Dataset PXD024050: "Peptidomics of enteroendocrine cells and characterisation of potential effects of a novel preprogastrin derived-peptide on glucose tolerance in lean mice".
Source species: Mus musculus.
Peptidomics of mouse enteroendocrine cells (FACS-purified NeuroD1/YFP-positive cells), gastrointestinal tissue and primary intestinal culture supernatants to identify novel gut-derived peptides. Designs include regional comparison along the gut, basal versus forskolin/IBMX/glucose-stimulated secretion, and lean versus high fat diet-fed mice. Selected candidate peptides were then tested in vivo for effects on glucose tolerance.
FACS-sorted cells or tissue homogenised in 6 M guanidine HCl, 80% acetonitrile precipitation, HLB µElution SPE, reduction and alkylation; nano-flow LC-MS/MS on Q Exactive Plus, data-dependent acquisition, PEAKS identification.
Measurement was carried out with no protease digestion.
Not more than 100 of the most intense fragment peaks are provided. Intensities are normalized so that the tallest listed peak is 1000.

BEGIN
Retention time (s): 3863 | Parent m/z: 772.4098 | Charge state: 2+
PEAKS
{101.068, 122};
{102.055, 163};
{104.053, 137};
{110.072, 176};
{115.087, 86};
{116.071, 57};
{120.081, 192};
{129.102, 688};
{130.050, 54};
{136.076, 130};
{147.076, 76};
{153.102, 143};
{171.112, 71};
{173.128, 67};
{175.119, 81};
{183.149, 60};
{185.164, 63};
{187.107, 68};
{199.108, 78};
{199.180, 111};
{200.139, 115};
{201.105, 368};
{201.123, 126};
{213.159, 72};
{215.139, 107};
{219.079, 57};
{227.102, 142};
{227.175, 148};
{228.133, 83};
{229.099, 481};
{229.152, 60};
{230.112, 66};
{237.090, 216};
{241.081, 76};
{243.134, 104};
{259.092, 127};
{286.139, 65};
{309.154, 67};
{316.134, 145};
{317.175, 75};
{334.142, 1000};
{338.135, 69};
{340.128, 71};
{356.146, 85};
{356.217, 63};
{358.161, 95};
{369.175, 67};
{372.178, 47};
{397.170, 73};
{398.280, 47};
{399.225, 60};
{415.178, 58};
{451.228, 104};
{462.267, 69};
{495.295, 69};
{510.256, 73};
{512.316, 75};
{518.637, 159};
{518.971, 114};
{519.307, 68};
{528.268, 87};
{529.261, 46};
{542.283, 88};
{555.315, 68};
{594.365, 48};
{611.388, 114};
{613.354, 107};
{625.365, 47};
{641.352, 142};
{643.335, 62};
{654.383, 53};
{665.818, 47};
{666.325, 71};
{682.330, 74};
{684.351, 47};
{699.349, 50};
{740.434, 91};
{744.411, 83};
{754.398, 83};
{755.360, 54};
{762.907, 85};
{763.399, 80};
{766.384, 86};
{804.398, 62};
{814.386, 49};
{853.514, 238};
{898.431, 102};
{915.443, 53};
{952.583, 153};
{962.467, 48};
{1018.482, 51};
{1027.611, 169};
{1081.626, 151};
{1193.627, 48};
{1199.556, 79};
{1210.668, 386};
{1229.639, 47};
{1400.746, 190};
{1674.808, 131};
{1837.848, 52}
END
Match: AKVVNVEIVEEPMS - 90%
Modifications: none; Molecular formula: C67H114N16O23S; Precursor error: +5.6 ppm; Share of listed intensity explained: 31%; Cleavages seen: 10 of 13
Peak annotations:
- Imm-E, 102.055
- Imm-M, 104.053
- b2+, 200.139
- y2-H2O+, 219.079
- y2+, 237.090
- y3-H2O+, 316.134
- y3+, 334.142
- internal EEP-H2O, 338.135
- internal EEP, 356.146
- internal VEE, 358.161
- b4+, 398.280
- b5-NH3+, 495.295
- b5+, 512.316
- b6-NH3+, 594.365
- b6+, 611.388
- b7+, 740.434
- parent-H2O++, 763.399
- b8+, 853.514
- b9+, 952.583
- b10+, 1081.626
- b11-NH3+, 1193.627
- b11+, 1210.668